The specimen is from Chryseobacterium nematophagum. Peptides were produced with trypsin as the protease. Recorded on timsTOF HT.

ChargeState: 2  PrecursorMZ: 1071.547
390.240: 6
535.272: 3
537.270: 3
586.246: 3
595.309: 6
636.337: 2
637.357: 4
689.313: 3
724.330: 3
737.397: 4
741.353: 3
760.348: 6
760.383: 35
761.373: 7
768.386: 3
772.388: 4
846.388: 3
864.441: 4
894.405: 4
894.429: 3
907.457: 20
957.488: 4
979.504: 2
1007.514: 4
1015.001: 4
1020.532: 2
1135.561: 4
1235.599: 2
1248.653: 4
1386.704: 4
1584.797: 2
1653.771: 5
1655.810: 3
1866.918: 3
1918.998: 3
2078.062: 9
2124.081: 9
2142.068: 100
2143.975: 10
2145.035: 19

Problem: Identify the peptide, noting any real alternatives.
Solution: IYLVM(ox)EELDLFPQEATSK, probability 99%

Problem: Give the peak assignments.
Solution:
2142.07  prec
760.38  y7
907.46  y8
390.24  b3
1653.77  y14
1135.56  y10
1015.00  y17 2+
1248.65  y11
1007.51  b8
894.43  b7
535.27  y5
1020.53  y9
636.34  b5

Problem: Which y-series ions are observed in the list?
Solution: y5, y7, y8, y9, y10, y11, y14 and y17.

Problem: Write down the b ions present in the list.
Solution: b3, b5, b7 and b8.

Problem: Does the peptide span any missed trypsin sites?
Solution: None.